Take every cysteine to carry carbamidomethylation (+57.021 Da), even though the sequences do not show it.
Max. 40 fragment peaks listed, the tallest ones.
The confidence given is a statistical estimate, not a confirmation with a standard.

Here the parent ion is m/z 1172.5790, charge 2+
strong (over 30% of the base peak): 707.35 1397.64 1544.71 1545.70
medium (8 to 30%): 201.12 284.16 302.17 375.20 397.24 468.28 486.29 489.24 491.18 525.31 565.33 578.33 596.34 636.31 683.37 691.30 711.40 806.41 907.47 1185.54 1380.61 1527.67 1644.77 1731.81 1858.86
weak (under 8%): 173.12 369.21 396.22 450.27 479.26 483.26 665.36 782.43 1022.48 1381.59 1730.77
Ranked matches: {"TVTLAGASVFPDYDTVAFNGNGK": "confident"}
Molecular formula: C105H158N26O35
Mass error: +2.2 ppm
Explained intensity: 81%
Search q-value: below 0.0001
Organism: Sordaria macrospora
Observed mass: 2343.143 Da
Order not fixed by the main ion series: T1-V2, L4-A5, G6-A7, S8-V9, P11-D12, G20-K23
Marked peaks:
- y4, 375.20
- y5, 489.24
- y6, 636.31
- y7, 707.35
- y8, 806.41
- y9, 907.47
- y10, 1022.48
- y11, 1185.54
- y13, 1397.64
- y14, 1544.71
- y16, 1730.77
- y18, 1858.86
- b2, 201.12
- b3, 302.17
- b5, 486.29
- y13-17, 1380.61
- y14-17, 1527.67
- b3-18, 284.16
- b4-18, 397.24
- b5-18, 468.28
- b6-18, 525.31
- b7-18, 596.34
- b8-18, 683.37
- b9-18, 782.43
- int. PDYD, 491.18
- y14 13C, 1545.70

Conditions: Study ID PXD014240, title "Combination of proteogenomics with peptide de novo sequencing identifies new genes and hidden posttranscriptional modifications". Organism(s): Sordaria macrospora. The sample: strain: R19027 (wild type); genotype: wild type; genome: PRJNA391581; material: mycelium; time: 7 days; medium: BMM liquid medium; method: trypsin digestion, pH 8. Protease for the digest: trypsin.